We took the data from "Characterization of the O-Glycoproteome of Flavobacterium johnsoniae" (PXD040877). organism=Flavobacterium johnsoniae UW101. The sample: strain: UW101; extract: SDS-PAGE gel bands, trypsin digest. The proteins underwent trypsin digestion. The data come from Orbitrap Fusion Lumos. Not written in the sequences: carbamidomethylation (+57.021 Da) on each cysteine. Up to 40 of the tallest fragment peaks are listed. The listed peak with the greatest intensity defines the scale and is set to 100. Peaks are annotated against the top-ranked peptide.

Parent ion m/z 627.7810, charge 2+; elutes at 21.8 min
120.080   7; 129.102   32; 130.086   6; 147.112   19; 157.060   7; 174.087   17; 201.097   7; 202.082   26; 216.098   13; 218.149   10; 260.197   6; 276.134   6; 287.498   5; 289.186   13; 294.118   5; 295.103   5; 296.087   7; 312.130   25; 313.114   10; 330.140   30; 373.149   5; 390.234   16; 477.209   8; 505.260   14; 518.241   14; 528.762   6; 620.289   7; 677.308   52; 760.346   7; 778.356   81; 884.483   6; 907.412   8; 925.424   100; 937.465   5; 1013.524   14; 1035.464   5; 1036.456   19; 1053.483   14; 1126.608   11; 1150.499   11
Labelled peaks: 147.112 is y1 | 218.149 is y2 | 289.186 is y3 | 390.234 is y4 | 505.260 is y5 | 620.289 is y6 | 677.308 is y7 | 778.356 is y8 | 925.424 is y9 | 1053.483 is y10 | 202.082 is b2 | 330.140 is b3 | 477.209 is b4 | 129.102 is y1-H2O | 130.086 is y1-NH3 | 760.346 is y8-H2O | 907.412 is y9-H2O | 1035.464 is y10-H2O | 1036.456 is y10-NH3 | 518.241 is y10-H2O^2 | 312.130 is b3-H2O | 313.114 is b3-NH3 | 174.087 is a2 | 216.098 is SQ internal | 276.134 is QF internal | 120.080 is F immonium
Candidate sequences: {"NSQFTGDDTAAK": 0.99}
Mods: none | Precursor mass error: -4.0 ppm | Precursor neutral mass: 1253.547 Da